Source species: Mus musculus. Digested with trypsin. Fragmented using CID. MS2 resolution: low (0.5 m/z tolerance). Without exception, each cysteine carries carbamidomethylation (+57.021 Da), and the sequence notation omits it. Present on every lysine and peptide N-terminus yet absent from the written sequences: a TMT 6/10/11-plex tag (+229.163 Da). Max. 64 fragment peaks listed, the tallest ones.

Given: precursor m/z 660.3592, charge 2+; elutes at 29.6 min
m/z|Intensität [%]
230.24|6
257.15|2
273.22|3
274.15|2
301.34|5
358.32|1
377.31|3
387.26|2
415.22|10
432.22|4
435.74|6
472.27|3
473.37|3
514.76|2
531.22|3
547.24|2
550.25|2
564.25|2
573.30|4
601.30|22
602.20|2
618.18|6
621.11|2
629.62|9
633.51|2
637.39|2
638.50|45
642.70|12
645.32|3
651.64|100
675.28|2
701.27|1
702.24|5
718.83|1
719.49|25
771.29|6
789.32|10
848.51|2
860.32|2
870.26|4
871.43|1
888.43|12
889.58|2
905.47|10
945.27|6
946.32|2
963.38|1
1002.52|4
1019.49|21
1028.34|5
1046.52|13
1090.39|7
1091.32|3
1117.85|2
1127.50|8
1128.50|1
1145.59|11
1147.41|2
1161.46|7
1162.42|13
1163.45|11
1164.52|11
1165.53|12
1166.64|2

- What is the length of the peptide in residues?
  A total of 11 residues.

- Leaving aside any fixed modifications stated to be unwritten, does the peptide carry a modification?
  No.

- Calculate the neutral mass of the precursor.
  By the relation M = (m/z − 1.00728) × 2, M is 1318.704 Da.

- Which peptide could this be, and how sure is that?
  1. ANGETSVGTVR, 0.99

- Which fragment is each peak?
  a1+ at 273.22, b1+ at 301.34, a2+ at 387.26, b2+ at 415.22, y4+ at 432.22, b3+ at 472.27, y5+ at 531.22, a4+ at 573.30, b4+ at 601.30, b4+ isotope at 602.20, prec-H2O++ at 651.64, b5+ at 702.24, y7+ at 719.49, b6-H2O+ at 771.29, b6+ at 789.32, y8+ at 848.51, b7+ at 888.43, b7+ isotope at 889.58, y9+ at 905.47, y10-NH3+ at 1002.52, y10+ at 1019.49, b9+ at 1046.52, b10-H2O+ at 1127.50, b10+ at 1145.59

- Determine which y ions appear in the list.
  y4, y5, y7, y8, y9 and y10.

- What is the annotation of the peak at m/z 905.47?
  The peak at m/z 905.47 is y9+: the last 9 residues (GETSVGTVR), charge 1+.

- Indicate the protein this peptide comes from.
  Sodium/calcium exchanger 2 (Slc8a2, Q8K596), residues 112 to 122.

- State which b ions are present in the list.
  b1, b2, b3, b4, b5, b6, b7, b9 and b10.